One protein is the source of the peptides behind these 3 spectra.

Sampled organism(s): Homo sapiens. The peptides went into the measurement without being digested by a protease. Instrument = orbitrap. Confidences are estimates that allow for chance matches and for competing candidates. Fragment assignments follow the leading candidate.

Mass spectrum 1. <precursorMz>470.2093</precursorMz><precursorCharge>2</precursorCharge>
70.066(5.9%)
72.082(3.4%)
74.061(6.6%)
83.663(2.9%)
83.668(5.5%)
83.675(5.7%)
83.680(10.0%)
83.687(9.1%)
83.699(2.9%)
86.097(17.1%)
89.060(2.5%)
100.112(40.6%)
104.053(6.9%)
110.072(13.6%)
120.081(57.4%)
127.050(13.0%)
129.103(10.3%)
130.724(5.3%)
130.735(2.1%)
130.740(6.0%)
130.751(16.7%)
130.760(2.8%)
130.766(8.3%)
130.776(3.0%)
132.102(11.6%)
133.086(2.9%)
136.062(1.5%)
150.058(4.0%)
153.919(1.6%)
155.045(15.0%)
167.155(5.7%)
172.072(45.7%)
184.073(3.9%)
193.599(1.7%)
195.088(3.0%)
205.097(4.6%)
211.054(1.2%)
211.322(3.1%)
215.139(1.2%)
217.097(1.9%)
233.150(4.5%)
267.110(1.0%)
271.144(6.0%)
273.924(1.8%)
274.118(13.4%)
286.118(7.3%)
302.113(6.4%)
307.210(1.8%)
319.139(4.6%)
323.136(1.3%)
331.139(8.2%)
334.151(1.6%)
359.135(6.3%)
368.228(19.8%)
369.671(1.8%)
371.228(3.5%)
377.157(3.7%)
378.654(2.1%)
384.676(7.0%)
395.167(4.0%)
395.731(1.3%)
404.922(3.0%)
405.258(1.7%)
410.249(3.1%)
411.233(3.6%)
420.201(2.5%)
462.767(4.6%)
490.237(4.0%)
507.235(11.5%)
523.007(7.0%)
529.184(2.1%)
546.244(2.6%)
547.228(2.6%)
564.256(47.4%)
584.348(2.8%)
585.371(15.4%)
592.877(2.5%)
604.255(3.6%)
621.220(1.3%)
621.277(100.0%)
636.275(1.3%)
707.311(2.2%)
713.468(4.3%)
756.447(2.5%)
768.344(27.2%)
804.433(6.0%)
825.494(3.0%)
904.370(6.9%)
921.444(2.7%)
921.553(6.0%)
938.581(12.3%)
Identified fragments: y1 at 150.058; y3 at 420.201; y4 at 507.235; y5 at 564.256; y6 at 621.277; y7 at 768.344; y7^2 at 384.676; b2 at 172.072; b3 at 319.139; y5-H2O at 546.244; y5-NH3 at 547.228; y5-NH3^2 at 274.118; y6-NH3 at 604.255; b2-NH3 at 155.045; b3-NH3 at 302.113; b4-NH3 at 359.135; internal FG at 205.097; imm M at 104.053; imm F at 120.081
Match: GNFGGSRNM - 99%

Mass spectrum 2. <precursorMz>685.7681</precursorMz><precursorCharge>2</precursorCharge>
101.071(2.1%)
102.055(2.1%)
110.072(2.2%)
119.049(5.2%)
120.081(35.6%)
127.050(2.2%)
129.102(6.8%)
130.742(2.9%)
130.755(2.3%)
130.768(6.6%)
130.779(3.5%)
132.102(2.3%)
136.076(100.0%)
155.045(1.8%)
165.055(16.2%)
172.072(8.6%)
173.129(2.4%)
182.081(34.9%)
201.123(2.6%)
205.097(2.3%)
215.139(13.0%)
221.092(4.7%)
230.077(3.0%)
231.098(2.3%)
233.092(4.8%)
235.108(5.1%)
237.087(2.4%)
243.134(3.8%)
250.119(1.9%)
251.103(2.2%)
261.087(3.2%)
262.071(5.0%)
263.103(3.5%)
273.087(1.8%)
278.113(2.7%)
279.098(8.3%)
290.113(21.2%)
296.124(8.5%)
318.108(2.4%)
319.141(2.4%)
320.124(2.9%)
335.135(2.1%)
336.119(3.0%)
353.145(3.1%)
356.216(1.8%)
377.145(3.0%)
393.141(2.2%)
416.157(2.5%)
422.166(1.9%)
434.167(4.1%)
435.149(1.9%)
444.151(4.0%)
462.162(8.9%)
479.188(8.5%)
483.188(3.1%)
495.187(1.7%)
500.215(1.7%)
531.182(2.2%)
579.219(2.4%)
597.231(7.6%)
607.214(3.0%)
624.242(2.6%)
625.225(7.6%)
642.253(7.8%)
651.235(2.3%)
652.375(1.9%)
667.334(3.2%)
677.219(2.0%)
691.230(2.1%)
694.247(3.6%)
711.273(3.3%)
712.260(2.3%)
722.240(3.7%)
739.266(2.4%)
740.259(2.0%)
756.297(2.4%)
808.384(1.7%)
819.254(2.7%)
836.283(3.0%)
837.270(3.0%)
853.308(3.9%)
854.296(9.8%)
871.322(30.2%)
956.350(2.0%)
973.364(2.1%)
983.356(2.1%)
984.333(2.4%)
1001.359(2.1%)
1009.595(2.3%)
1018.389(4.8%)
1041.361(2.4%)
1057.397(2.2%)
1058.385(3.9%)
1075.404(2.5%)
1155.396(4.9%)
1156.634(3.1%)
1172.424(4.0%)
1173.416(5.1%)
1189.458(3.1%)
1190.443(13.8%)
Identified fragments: y1 at 182.081; y2 at 296.124; y3 at 353.145; y4 at 500.215; b2 at 221.092; b5 at 479.188; b6 at 642.253; b7 at 756.297; b8 at 871.322; b9 at 1018.389; b10 at 1075.404; b11 at 1189.458; y2-H2O at 278.113; y2-NH3 at 279.098; y3-H2O at 335.135; y3-NH3 at 336.119; y4-NH3 at 483.188; y5-H2O at 597.231; y6-H2O at 711.273; y6-NH3 at 712.260; y11-NH3 at 1190.443; b3-H2O at 290.113; b5-NH3 at 462.162; b6-H2O at 624.242; b6-NH3 at 625.225; b7-NH3 at 739.266; b8-H2O at 853.308; b8-NH3 at 854.296; b9-NH3 at 1001.359; b10-H2O at 1057.397; b10-NH3 at 1058.385; b11-NH3 at 1172.424; internal GN at 172.072; internal FG at 205.097; internal ND at 230.077; internal DF-CO at 235.108; internal DF at 263.103; internal FGN at 319.141; internal DFG at 320.124; internal NDF at 377.145; internal YND at 393.141; internal SGNY at 422.166; internal NDFG at 434.167; imm F at 120.081; imm Y at 136.076
Match: YGSGNYNDFGNY - 99%

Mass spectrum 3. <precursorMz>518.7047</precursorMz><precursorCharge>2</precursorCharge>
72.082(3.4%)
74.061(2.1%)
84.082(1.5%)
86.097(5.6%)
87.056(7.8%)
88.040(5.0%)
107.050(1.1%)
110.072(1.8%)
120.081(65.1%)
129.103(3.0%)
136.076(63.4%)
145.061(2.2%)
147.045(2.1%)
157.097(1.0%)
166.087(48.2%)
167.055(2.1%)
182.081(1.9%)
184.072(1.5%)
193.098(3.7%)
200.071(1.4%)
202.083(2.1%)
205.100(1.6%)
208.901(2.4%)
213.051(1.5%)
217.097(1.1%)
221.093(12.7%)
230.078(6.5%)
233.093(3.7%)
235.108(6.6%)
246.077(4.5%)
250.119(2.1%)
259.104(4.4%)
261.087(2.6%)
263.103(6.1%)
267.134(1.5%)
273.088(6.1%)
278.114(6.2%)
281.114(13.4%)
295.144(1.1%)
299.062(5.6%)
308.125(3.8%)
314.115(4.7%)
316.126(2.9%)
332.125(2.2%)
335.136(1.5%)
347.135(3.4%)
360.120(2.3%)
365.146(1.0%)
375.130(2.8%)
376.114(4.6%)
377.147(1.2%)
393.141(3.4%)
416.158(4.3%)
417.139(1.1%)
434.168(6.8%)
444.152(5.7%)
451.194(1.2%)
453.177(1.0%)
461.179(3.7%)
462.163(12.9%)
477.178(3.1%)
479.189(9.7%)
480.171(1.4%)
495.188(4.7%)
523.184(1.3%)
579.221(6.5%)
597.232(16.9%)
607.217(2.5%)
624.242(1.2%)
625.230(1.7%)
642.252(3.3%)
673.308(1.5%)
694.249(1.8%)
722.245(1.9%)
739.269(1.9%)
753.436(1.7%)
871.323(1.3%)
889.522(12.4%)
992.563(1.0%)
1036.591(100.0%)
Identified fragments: y1 at 166.087; y2 at 281.114; b2 at 221.093; b3 at 308.125; b4 at 365.146; b5 at 479.189; b6 at 642.252; b8 at 871.323; y2-H2O at 263.103; y3-H2O at 377.147; b4-H2O at 347.135; b5-H2O at 461.179; b5-NH3 at 462.163; b6-H2O at 624.242; b6-NH3 at 625.230; b7-NH3 at 739.269; a2 at 193.098; a5 at 451.194; internal GS at 145.061; internal GSG-H2O at 184.072; internal GSG at 202.083; internal ND at 230.078; internal NY-CO at 250.119; internal SGN at 259.104; internal NY at 278.114; internal GSGN at 316.126; internal GNY at 335.136; internal YND at 393.141; imm N at 87.056; imm D at 88.040; imm F at 120.081; imm Y at 136.076
Match: YGSGNYNDF - 99%

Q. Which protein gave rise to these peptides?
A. Heterogeneous nuclear ribonucleoproteins A2/B1 (HNRNPA2B1, P22626).

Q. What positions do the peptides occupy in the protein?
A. YGSGNYNDF (295-303), YGSGNYNDFGNY (295-306), GNFGGSRNM (319-327).

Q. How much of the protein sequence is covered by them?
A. 21 of 353 residues; coverage 6%.